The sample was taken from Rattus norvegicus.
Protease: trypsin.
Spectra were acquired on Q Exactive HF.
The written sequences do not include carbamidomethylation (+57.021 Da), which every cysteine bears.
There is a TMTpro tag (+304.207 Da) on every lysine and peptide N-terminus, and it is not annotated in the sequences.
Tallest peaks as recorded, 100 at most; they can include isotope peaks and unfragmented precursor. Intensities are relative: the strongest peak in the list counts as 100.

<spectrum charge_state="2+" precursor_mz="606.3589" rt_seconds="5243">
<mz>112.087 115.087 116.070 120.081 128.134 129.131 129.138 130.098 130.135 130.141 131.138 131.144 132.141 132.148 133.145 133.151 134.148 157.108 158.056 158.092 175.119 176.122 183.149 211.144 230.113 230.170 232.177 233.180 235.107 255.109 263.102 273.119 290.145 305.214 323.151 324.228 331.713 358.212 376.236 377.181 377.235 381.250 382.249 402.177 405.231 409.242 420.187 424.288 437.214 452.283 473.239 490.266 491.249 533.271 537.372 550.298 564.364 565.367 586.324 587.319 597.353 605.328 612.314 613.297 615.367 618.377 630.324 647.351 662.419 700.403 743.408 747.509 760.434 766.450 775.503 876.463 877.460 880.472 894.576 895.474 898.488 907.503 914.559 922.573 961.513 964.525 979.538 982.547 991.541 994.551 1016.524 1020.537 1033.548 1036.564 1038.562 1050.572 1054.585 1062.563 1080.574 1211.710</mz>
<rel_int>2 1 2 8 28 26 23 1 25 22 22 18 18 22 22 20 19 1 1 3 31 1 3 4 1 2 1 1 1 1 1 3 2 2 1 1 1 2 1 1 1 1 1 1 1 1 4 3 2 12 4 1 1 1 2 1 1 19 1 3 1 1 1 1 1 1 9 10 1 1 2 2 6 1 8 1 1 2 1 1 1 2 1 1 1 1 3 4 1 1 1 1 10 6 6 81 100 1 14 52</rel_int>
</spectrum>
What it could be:
1. FLPLFDR (prob. 99%)
Chemical formula: C53[13C]7H91N11[15N]2O13; Precursor mass error: -0.2 ppm; Cleavages seen: 6 of 6; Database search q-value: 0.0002; Measured neutral mass: 1210.703 Da
Fragment annotation: y1 +R 175.119, y2 +D 290.145, y3 +F 437.214, y4 +L 550.298, y5 +P 647.351, y6 +L 760.434, b1 +F 452.283, b2 +L 565.367, b3 +P 662.419, b4 +L 775.503, b5 +F 922.573, y1-H2O 157.108, y1-NH3 158.092, y2-NH3 273.119, y3-NH3 420.187, y4-NH3 533.271, y5-NH3 630.324, y6-NH3 743.408, a1 424.288, a2 537.372, a4 747.509, a5 894.576, precursor-H2O^2 597.353, precursor 1211.710, LPL internal 324.228, PLF internal 358.212, PLFD internal 473.239, R-NH3 immonium 112.087, F immonium 120.081, cleaved tag 305.214, reporter ion 128.134, reporter ion 129.131, reporter ion 129.138, reporter ion 130.135, reporter ion 130.141, reporter ion 131.138, reporter ion 131.144, reporter ion 132.141, reporter ion 132.148, reporter ion 133.145, reporter ion 133.151, reporter ion 134.148, y1 M+1 176.122